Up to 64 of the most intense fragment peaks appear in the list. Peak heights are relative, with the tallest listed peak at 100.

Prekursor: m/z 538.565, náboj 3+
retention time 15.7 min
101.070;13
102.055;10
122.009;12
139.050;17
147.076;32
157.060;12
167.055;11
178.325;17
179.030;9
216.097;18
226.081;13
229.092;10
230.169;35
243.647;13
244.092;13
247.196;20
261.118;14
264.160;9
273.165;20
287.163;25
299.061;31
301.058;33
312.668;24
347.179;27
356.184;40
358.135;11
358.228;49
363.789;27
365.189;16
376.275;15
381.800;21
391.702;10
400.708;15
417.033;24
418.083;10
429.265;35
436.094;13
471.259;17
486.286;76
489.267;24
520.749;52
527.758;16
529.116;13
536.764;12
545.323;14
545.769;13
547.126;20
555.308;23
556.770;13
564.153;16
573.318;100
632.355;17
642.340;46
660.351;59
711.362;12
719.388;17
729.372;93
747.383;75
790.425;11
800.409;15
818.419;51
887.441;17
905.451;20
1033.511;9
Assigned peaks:
147.08	y1 +Q
261.12	y2 +N
358.23	b1 +(+229.16)-Q
429.27	b2 +A
486.29	b3 +G
573.32	b4 +S
660.35	b5 +S
747.38	b6 +S
818.42	b7 +A
905.45	b8 +S
1033.51	b9 +Q
244.09	y2-NH3
358.14	y3-NH3
564.15	y5-NH3
555.31	b4-H2O
642.34	b5-H2O
729.37	b6-H2O
800.41	b7-H2O
887.44	b8-H2O
545.32	a4
632.36	a5
719.39	a6
790.43	a7
216.10	int(SQ)
229.09	int(NN)
101.07	imm Q
230.17	intact tag
Top candidate: (+229.16)-QAGSSSASQGC(+45.99)NNQ 0.99
Mods: a TMT 6/10/11-plex tag on the N-terminus and methylthio (MMTS) blocking on C11; Elemental formula: C57[13C]4H101N20[15N]O26S2; Theoretical neutral mass: 1612.6773 Da; From protein: MAP kinase-activated protein kinase 3 (Mapkapk3, Q3UMW7); Residues: 371-384; Species: Mus musculus; Order not fixed by the main ion series: G10-N12

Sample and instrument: The material is from Mus musculus. Experimental condition: strain: C57BL/6J; material: quadriceps muscle; extract: TiO2 phosphopeptide enrichment (acetyl-lysine flow-through); sex: female; mixed groups: young, aged, aged + Corylin, pooled reference. For digestion, trypsin was used. Spectra from Orbitrap Fusion Lumos.